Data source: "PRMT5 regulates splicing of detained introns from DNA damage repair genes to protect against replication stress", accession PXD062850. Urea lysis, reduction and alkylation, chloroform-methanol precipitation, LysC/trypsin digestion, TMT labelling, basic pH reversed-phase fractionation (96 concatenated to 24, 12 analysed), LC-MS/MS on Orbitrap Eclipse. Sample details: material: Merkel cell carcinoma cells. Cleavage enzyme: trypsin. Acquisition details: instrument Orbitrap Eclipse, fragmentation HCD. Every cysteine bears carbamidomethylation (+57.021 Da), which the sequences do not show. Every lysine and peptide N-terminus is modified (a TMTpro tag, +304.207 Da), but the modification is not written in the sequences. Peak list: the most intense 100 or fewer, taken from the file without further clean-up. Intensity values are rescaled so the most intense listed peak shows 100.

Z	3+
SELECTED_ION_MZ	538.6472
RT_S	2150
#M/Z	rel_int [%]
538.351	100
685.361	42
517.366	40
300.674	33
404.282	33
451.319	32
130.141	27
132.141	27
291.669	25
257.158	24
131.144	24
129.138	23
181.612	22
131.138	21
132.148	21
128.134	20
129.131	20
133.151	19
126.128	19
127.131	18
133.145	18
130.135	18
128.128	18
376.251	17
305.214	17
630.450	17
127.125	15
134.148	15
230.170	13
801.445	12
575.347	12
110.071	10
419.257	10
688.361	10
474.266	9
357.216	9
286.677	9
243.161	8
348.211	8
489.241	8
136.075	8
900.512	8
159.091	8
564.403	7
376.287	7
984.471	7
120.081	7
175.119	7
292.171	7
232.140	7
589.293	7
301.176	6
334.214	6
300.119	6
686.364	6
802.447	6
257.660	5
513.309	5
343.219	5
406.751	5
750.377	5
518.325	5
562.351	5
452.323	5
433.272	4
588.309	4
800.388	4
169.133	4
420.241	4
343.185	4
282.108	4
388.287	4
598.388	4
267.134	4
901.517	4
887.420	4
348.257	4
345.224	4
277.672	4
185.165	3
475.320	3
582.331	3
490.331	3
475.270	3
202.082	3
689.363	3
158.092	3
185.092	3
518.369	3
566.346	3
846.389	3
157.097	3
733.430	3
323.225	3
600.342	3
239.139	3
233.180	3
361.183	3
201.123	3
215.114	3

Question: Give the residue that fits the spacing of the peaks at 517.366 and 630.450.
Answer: With a residue mass of 113.084, leucine or isoleucine (L/I) matches the gap of 113.084.

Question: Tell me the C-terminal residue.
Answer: Residue: arginine (R).

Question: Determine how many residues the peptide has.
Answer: It contains 12 residues.

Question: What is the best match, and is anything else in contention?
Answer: VLLPSDPVQEGR
Confidence: 0.99
Alternative assignments: none

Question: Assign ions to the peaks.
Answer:
y1 +R: 175.12
y2 +G: 232.14
y3 +E: 361.18
y4 +Q: 489.24
y5 +V: 588.31
y6 +P: 685.36
y6(2+): 343.19
y7 +D: 800.39
y8 +S: 887.42
y9 +P: 984.47
b1 +V: 404.28
b2 +L: 517.37
b3 +L: 630.45
y1-17: 158.09
y2-17: 215.11
a1: 376.29
internal PSD-18: 282.11
internal PSD: 300.12
cleaved tag: 305.21
reporter ion: 126.13
reporter ion: 127.13
reporter ion: 127.13
reporter ion: 128.13
reporter ion: 128.13
reporter ion: 129.13
reporter ion: 129.14
reporter ion: 130.14
reporter ion: 130.14
reporter ion: 131.14
reporter ion: 131.14
reporter ion: 132.14
reporter ion: 132.15
reporter ion: 133.15
reporter ion: 133.15
reporter ion: 134.15
b2 13C: 518.37
y6 13C: 686.36

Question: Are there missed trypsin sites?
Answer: Count: 0.